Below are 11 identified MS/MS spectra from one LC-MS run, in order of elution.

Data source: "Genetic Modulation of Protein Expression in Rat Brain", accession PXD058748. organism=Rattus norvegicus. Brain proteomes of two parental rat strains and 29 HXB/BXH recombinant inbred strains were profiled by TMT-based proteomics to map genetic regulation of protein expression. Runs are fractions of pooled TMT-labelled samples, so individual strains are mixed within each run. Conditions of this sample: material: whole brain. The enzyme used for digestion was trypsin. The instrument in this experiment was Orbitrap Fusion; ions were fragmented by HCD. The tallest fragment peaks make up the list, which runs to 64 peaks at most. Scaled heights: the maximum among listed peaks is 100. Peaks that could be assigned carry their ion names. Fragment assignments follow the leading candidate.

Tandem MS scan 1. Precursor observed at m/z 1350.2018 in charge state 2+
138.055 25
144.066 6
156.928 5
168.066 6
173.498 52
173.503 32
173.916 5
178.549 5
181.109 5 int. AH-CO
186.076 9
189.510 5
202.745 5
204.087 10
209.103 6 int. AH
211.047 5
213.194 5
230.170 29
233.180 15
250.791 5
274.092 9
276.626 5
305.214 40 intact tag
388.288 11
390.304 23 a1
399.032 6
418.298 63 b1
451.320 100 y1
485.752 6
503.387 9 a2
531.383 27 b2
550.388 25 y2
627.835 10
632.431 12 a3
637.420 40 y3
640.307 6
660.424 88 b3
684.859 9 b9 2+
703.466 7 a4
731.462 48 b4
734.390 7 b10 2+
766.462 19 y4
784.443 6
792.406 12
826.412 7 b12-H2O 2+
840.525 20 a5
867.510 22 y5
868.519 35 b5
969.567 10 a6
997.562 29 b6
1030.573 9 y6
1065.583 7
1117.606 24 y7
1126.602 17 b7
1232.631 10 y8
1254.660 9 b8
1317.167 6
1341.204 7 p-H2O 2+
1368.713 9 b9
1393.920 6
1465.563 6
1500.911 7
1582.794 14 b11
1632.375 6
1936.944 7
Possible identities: {"[TMTpro]-LLEAHEEQNVDSYTESVK[TMTpro]": "99%"}
Theoretical neutral mass: 2698.3947 Da | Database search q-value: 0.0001

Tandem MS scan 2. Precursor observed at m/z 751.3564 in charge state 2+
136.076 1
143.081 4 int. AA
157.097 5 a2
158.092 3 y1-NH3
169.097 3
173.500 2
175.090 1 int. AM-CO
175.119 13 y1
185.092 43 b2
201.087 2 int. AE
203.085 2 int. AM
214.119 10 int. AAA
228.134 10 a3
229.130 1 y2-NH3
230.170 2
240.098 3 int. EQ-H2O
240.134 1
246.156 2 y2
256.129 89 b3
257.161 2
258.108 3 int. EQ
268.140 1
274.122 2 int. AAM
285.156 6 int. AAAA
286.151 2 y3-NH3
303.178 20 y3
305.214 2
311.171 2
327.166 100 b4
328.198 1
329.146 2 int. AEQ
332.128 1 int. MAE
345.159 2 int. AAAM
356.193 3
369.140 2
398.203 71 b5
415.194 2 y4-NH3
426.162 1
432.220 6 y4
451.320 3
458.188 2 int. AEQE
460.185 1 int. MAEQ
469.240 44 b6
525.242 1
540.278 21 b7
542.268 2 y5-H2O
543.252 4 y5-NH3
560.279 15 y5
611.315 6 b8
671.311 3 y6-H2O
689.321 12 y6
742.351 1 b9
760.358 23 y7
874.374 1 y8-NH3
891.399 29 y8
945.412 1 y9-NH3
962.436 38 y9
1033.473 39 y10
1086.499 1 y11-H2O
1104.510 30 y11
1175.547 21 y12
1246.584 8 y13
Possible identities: {"[Acetyl]-AAAAAAAAMAEQEGAR": "99%"}
Theoretical neutral mass: 1500.6991 Da | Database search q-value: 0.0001

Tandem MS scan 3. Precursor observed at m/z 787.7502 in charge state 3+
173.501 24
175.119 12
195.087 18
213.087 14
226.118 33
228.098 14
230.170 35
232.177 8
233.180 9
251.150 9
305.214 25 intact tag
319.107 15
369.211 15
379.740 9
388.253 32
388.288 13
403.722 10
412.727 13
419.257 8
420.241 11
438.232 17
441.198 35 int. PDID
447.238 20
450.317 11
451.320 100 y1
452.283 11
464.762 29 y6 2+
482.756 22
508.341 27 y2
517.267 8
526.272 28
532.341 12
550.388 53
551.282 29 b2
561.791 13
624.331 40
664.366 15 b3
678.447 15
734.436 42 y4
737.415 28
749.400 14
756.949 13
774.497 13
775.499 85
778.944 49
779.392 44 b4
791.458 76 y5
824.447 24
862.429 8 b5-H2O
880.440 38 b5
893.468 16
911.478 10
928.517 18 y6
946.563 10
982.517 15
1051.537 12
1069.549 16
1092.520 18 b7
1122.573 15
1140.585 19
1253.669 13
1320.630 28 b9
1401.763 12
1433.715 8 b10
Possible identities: {"[TMTpro]-MDIDTPDIDIHGPEGK[TMTpro]": "99%"}
Theoretical neutral mass: 2360.2179 Da | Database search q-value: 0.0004

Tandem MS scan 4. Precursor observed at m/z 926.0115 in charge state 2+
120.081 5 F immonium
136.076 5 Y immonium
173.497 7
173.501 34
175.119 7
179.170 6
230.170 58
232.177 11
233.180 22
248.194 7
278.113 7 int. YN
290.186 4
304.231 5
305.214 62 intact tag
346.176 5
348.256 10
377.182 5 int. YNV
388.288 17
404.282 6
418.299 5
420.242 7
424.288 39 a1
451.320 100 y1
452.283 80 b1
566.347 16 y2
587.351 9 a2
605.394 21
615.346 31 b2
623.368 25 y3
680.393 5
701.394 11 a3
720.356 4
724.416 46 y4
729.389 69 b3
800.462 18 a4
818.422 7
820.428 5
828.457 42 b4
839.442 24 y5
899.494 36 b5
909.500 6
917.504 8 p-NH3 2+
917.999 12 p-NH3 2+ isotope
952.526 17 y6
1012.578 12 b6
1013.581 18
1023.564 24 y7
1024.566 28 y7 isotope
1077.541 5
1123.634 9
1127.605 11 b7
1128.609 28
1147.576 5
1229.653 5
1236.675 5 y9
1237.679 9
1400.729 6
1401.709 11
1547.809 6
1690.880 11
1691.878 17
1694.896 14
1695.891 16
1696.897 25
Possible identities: {"[TMTpro]-FYNVALDTGDK[TMTpro]": "99%"}
Theoretical neutral mass: 1850.0071 Da | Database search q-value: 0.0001

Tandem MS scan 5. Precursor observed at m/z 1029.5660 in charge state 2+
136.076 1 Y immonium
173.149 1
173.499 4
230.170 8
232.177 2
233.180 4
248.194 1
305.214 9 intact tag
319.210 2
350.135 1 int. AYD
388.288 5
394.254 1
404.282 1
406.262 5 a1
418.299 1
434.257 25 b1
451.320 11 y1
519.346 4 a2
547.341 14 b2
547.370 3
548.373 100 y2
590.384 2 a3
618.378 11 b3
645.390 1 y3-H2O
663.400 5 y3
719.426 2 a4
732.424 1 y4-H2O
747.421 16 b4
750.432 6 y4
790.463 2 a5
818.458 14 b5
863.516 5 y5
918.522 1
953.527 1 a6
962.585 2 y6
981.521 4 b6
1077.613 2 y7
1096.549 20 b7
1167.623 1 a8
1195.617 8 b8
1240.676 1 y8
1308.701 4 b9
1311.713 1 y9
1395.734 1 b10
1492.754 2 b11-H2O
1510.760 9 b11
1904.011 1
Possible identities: {"[TMTpro]-EIAEAYDVLSDPK[TMTpro]": "99%"}
Theoretical neutral mass: 2057.1178 Da | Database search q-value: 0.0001

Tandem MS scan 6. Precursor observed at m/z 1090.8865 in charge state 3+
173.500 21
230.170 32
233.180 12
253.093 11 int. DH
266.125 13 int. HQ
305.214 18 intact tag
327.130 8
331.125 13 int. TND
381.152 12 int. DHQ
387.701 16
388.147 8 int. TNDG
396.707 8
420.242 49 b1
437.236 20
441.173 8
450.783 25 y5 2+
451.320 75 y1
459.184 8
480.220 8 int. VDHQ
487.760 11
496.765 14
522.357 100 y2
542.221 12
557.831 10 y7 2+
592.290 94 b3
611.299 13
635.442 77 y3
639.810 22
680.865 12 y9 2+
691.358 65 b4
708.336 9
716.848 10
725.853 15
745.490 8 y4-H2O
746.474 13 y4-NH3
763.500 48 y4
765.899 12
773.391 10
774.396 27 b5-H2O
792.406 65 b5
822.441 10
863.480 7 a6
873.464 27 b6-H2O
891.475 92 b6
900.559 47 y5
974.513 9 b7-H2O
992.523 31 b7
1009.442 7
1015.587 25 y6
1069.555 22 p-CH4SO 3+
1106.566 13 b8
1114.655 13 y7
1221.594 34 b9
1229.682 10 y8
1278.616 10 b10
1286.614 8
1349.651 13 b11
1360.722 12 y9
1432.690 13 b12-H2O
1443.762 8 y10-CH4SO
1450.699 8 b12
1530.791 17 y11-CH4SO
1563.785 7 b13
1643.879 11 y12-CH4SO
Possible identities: {"[TMTpro]-DGDVTVTNDGATILSM[Oxidation]MDVDHQIAK[TMTpro]": "95%"}
Theoretical neutral mass: 3269.6405 Da | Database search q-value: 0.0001

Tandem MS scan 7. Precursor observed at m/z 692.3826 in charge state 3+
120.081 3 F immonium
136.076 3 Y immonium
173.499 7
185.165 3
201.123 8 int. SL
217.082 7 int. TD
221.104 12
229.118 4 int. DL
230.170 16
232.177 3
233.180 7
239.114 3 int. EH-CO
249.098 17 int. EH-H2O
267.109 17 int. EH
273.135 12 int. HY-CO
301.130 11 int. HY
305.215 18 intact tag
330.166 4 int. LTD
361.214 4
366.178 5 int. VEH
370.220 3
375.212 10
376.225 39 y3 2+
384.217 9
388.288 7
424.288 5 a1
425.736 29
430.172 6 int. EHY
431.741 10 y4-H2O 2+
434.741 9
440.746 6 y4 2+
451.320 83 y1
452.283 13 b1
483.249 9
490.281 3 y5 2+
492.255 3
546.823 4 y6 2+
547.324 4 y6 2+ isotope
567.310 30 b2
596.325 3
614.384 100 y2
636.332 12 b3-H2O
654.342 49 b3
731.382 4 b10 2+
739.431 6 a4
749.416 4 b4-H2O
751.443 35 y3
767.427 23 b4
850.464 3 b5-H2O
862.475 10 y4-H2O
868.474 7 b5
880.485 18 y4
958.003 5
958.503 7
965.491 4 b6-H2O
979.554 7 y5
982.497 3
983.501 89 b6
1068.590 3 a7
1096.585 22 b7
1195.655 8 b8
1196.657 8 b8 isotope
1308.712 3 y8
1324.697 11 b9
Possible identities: {"[TMTpro]-FDSLTDLVEHYK[TMTpro]": "99%"}
Theoretical neutral mass: 2074.1232 Da | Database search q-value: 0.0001

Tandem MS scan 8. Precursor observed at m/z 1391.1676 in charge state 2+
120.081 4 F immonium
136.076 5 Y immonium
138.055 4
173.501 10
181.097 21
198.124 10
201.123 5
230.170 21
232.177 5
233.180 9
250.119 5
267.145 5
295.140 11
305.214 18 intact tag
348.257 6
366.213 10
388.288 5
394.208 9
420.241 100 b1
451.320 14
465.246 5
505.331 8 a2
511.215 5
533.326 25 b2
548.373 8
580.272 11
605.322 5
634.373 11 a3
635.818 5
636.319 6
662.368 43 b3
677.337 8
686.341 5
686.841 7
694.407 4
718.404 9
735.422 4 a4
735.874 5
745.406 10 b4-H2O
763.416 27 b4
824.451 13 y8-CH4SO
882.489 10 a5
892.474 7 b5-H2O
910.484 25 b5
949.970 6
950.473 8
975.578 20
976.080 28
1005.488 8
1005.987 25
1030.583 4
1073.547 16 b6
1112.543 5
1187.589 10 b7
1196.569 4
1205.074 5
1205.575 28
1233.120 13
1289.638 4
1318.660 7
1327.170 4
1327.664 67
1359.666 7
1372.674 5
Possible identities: {"[TMTpro]-DIETFYNTTVEEM[Oxidation]PM[Oxidation]NVADLI": "90%"}
Theoretical neutral mass: 2780.3097 Da | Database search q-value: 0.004

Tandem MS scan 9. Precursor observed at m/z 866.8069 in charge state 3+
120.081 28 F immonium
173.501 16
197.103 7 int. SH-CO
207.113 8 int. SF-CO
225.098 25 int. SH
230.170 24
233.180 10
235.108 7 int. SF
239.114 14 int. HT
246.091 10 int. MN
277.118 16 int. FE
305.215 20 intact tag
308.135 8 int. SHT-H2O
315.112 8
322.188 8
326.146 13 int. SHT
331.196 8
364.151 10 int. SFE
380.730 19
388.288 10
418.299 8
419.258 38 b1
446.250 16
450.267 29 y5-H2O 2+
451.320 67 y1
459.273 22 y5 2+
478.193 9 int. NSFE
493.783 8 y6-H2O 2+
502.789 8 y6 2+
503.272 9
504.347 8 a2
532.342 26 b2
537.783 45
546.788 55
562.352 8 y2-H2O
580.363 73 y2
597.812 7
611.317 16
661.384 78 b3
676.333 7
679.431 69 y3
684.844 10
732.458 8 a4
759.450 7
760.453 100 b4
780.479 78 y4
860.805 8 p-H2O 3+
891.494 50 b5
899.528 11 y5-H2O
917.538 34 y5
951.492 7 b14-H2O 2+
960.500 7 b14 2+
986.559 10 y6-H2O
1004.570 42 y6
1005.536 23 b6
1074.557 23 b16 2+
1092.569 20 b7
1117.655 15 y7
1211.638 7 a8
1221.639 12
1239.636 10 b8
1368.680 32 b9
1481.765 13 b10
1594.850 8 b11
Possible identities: {"[TMTpro]-NIEVMNSFELLSHTVEK[TMTpro]": "99%"}
Theoretical neutral mass: 2597.4020 Da | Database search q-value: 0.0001

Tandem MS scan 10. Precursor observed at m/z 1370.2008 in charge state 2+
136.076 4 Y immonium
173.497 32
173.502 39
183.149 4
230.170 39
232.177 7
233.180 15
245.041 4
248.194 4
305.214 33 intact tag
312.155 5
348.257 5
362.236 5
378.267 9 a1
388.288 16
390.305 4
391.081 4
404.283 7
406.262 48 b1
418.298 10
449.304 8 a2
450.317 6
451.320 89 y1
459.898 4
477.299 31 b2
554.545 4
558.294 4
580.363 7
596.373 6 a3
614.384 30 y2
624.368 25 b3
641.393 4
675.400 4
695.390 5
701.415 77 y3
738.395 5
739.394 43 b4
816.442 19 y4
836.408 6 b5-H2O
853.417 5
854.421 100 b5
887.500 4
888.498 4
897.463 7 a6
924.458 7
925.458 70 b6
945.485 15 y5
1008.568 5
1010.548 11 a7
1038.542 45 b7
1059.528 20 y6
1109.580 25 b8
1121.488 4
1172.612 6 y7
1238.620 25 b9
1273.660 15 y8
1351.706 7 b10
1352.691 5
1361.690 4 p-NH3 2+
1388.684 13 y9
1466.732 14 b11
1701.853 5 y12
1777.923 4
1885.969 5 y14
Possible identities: {"[TMTpro]-TAFDDAIAELDTLNEDSYK[TMTpro]": "99%"}
Theoretical neutral mass: 2738.3784 Da | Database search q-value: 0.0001

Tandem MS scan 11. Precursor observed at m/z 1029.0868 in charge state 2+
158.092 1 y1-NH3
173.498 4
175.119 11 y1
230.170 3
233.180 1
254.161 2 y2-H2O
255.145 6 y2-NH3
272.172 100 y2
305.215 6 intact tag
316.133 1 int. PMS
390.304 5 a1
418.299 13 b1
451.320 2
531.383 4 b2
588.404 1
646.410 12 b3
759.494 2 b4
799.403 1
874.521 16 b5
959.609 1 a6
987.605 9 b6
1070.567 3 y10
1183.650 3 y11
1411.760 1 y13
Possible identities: {"[TMTpro]-ILDIDIPMSVGVIDPR": "99%"}
Theoretical neutral mass: 2056.1563 Da | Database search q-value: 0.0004